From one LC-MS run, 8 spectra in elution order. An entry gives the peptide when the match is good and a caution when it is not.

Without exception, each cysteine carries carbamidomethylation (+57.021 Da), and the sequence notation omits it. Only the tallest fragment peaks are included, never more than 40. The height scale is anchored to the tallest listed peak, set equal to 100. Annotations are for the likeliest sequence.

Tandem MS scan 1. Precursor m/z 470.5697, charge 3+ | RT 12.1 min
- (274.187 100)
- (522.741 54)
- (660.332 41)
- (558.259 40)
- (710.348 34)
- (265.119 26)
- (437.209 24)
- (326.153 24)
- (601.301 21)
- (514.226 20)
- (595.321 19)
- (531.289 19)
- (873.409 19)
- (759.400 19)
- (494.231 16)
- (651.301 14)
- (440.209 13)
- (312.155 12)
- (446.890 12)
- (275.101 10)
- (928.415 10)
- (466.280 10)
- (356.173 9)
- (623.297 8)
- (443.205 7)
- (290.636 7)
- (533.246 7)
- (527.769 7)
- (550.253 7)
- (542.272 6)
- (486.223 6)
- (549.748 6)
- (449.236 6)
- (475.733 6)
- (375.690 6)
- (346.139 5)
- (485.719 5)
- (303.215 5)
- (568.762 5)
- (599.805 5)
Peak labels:
- 274.187: y2+
- 531.289: y5+
- 660.332: y6+
- 759.400: y7+
- 527.769: y10++
- 601.301: y11++
- 446.890: y12+++
- 356.173: b3+
- 651.301: b6+
- 326.153: b6++
- 375.690: b7++
- 440.209: b8++
- 475.733: b9++
- 568.762: b11++
- 443.205: internal-HFTG
Leading candidate: AHFTGHVEAADVR (0.99)
Modifications: none
Calculated mass: 1408.6848 Da
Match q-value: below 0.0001
Organism: Myxococcus xanthus
Apparently also in the isolation window: EYAGNYDEYKR/3 at m/z 469.88, with y2+ 303.215, y3+ 466.280, y4+ 595.321, y5+ 710.348, y6+ 873.409

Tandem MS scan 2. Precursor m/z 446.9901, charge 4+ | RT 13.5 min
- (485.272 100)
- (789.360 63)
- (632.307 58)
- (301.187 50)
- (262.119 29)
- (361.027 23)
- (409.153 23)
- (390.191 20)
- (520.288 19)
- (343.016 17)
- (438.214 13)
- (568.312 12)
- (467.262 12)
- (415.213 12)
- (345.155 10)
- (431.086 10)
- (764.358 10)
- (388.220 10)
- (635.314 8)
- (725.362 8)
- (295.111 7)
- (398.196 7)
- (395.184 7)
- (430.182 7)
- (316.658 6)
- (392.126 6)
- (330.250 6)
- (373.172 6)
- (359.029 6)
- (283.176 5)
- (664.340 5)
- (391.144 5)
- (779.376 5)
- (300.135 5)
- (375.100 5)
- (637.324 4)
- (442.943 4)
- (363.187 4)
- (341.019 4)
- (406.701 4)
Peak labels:
- 664.340: y6+
- 637.324: y12++
Leading candidate: KALQAGTSHNLGQNFAK (0.60)
Apparently also in the isolation window: NFM[Oxidation]PSPGK/2 at m/z 447.21, with b2+ 262.119, y3+ 301.187, y4+ 388.220, b3+ 409.153, y5+ 485.272, y6+ 632.307, y7+ 779.376

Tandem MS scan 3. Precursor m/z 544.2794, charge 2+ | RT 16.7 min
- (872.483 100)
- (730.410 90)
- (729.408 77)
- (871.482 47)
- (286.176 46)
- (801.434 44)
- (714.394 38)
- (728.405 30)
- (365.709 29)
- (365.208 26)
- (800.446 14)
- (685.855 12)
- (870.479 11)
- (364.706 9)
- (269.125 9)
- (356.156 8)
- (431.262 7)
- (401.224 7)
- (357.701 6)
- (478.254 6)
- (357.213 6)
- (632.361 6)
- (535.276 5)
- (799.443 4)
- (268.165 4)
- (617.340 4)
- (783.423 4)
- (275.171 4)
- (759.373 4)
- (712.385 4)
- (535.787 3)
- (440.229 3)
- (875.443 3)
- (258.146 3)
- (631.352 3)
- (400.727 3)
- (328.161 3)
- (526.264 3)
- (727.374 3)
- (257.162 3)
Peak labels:
- 275.171: y2+
- 431.262: y4+
- 617.340: y5+
- 714.394: y6+
- 357.701: y6++
- 801.434: y7+
- 257.162: y2-H2O+
- 258.146: y2-NH3+
- 357.213: y3-NH3+
- 783.423: y7-H2O+
- 478.254: y9-H2O++
- 269.125: b4-H2O+
- 356.156: b5-H2O+
- 535.276: p-H2O++
- 440.229: internal-PWGV
Leading candidate: GGTASPWGVQK (0.99)
Modifications: none
Calculated mass: 1086.5458 Da
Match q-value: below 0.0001
Organism: Myxococcus xanthus
Apparently also in the isolation window: TIAAPGSQLAR/2 at m/z 542.81, with b3+ 286.176, y6+ 631.352, y7+ 728.405, y8+ 799.443, y9+ 870.479

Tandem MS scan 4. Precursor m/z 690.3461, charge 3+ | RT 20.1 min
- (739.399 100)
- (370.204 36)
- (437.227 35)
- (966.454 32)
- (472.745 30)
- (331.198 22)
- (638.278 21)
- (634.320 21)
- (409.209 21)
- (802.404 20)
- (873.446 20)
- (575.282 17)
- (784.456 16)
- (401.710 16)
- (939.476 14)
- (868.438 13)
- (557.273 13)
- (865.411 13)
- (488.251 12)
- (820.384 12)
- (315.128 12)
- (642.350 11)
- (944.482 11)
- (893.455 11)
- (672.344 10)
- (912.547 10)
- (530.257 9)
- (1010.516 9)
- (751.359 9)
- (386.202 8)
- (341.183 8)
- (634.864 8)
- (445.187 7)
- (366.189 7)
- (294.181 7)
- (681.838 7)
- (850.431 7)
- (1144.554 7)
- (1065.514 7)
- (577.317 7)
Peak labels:
- 331.198: y3+
- 642.350: y6+
- 739.399: y7+
- 370.204: y7++
- 868.438: y8+
- 939.476: y9+
- 1010.516: y10+
- 893.455: y19++
- 820.384: b9+
- 850.431: y8-H2O+
Leading candidate: DAPPPAEAAPAAAAEPPVDPSK (0.90)
Modifications: none
Calculated mass: 2068.0113 Da
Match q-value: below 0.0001
Organism: Myxococcus xanthus
Apparently also in the isolation window: AGADVTNIGDGDFK/2 at m/z 690.32, with y2+ 294.181, b4+ 315.128, y3+ 409.209, y6+ 638.278, y7+ 751.359, y8+ 865.411, y9+ 966.454

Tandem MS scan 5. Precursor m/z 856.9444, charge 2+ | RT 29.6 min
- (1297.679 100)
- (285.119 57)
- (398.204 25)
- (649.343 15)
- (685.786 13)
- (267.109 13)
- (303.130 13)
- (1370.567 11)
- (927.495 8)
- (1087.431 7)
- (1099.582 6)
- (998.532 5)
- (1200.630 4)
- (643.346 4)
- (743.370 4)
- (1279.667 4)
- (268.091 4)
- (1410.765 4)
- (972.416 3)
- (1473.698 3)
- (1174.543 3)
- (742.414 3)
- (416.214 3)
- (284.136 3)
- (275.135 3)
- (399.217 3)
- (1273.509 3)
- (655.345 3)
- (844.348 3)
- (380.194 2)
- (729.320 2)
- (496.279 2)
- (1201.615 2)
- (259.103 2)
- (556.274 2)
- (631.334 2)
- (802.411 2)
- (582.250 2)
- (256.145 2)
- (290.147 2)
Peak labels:
- 496.279: y4+
- 643.346: y5+
- 742.414: y6+
- 927.495: y8+
- 998.532: y9+
- 1099.582: y10+
- 1200.630: y11+
- 1297.679: y12+
- 649.343: y12++
- 1410.765: y13+
- 303.130: b3+
- 416.214: b4+
- 1279.667: y12-H2O+
- 285.119: b3-H2O+
- 398.204: b4-H2O+
- 275.135: a3+
- 556.274: internal-PTTAGQ
Leading candidate: NSTIPTTAGQVFTTFK (0.99)
Modifications: none
Calculated mass: 1711.8781 Da
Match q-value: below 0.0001
Organism: Myxococcus xanthus
Apparently also in the isolation window: VLEPWDQDFYEDR/2 at m/z 856.38, with y2+ 290.147, y4+ 582.250, y5+ 729.320, y6+ 844.348, y8+ 1087.431, y9+ 1273.509, y10+ 1370.567

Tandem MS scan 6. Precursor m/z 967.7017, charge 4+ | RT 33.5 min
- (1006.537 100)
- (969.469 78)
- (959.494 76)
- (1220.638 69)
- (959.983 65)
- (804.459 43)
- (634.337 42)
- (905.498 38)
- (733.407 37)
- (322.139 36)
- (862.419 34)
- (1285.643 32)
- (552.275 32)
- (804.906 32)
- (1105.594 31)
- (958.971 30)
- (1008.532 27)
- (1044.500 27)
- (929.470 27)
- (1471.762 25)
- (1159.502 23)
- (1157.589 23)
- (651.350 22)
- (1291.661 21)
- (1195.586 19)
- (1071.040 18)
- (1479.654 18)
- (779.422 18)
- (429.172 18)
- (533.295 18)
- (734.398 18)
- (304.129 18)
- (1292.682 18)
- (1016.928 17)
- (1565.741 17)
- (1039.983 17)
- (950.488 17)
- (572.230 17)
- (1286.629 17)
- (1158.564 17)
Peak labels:
- 533.295: y5+
- 634.337: y6+
- 733.407: y7+
- 804.459: y8+
- 905.498: y9+
- 1006.537: y10+
- 1105.594: y11+
- 1220.638: y12+
- 1291.661: y13+
- 322.139: b3+
- 572.230: b5+
- 304.129: b3-H2O+
- 429.172: internal-QNAD
Leading candidate: GYTYSPYSDVSTHLEDAYWVQNADVTTAVTGESLK (0.90)
Modifications: none
Calculated mass: 3866.7799 Da
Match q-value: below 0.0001
Organism: Myxococcus xanthus

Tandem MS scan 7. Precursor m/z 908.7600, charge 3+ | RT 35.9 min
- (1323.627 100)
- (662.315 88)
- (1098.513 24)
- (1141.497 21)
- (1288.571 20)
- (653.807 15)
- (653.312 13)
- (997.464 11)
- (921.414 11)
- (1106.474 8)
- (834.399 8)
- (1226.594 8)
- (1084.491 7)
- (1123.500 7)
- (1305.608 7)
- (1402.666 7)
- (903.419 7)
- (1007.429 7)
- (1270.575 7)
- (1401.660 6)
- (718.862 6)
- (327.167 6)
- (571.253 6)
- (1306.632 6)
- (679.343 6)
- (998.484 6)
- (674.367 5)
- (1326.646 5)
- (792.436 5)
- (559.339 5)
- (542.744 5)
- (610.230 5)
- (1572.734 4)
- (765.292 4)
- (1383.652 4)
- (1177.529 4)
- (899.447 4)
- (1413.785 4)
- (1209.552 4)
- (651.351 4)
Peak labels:
- 559.339: y5+
- 674.367: y6+
- 834.399: y7+
- 997.464: y8+
- 1098.513: y9+
- 1323.627: y11+
- 662.315: y11++
- 718.862: y12++
- 610.230: b5+
- 921.414: b8+
- 1084.491: b9+
- 1141.497: b10+
- 1288.571: b11+
- 1401.660: b12+
- 1209.552: y10-NH3+
- 1305.608: y11-H2O+
- 653.312: y11-H2O++
- 653.807: y11-NH3++
- 1123.500: b10-H2O+
- 1270.575: b11-H2O+
- 1383.652: b12-H2O+
- 327.167: internal-PQT
- 679.343: internal-PTLYGF
- 765.292: internal-PQTYCD
- 1402.666: b12+ M+1
Leading candidate: FSSQCPTLYGFIPQTYCDELVAK (0.99)
Modifications: only the fixed ones
Calculated mass: 2723.2611 Da
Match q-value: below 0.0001
Organism: Myxococcus xanthus

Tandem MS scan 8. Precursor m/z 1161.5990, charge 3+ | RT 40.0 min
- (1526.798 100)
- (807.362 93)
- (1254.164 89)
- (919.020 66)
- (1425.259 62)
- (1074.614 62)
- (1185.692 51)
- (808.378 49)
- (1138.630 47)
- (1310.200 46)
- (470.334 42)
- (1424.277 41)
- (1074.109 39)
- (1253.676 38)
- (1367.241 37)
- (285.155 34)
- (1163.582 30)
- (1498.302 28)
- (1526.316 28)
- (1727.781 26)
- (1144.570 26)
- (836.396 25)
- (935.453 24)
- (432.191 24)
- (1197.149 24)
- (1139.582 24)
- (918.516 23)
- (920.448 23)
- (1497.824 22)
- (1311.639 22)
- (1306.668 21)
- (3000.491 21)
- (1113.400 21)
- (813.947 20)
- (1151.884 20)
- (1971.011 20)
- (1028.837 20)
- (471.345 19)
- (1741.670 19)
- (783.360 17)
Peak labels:
- 470.334: y4+
- 1185.692: y11+
- 918.516: y17++
- 1074.109: y20++
- 1138.630: y21++
- 1310.200: y24++
- 285.155: b3+
- 432.191: b4+
- 1727.781: b16-NH3+
- 1074.614: y20++ M+1
Leading candidate: GNLM[Oxidation]GFDLIDDEPTLPLHTTTPAETAVFPIIK (0.90)
Modifications: oxidation on M4
Calculated mass: 3481.7691 Da
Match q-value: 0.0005
Organism: Myxococcus xanthus

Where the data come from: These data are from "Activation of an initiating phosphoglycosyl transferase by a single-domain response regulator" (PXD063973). Sample organism: Myxococcus xanthus DK 1622. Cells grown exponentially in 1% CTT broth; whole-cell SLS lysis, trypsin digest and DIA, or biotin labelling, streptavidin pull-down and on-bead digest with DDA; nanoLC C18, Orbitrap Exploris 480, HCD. The sample: strain: DK1622 background; material: cells. Digestion enzyme: trypsin. The instrument was Orbitrap Exploris 480, and the fragmentation method was HCD.